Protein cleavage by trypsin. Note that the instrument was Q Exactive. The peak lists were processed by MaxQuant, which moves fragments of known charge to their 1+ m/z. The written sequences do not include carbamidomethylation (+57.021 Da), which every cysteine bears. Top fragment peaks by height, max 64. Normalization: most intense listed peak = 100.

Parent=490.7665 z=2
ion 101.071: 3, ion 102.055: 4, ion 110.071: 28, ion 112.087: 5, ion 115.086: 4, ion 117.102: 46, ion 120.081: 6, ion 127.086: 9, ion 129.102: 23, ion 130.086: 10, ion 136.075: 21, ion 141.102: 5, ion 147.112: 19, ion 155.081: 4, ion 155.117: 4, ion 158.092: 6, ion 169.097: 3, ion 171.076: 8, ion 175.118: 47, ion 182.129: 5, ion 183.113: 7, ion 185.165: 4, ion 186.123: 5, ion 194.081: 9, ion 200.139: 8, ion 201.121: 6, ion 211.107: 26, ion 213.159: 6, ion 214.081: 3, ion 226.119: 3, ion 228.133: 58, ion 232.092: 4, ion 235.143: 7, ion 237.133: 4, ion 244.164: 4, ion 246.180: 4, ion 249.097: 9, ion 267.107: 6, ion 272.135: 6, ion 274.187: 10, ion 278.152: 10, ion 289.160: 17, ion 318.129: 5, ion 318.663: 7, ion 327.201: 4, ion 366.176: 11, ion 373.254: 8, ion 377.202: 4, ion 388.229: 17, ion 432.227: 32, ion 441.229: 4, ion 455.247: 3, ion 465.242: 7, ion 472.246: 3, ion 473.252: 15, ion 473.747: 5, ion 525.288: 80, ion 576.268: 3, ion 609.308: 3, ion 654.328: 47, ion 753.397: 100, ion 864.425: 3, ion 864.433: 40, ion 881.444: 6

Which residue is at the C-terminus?
It is arginine (R).

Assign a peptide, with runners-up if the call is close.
{"VQVEHVNR": "99%"}

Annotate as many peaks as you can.
Q immonium 101.071, E immonium 102.055, H immonium 110.071, R-NH3 immonium 112.087, y1-NH3 158.092, y1 175.118, a2 200.139, b2-NH3 211.107, b2 228.133, int. HV 237.133, int. EH-H2O 249.097, int. EH 267.107, y2-NH3 272.135, y2 289.160, y5-H2O++ 318.663, b3 327.201, int. VEH 366.176, y6++ 377.202, y3 388.229, y7-H2O++ 432.227, y7++ 441.229, int. VEHV 465.242, y4 525.288, y5 654.328, y6 753.397, y7-NH3 864.433

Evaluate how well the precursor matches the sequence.
The m/z calculates to 490.7672, so the error is -1.5 ppm.

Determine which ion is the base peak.
m/z 753.397 corresponds to y6, i.e. the last 6 residues (VEHVNR), charge 1+.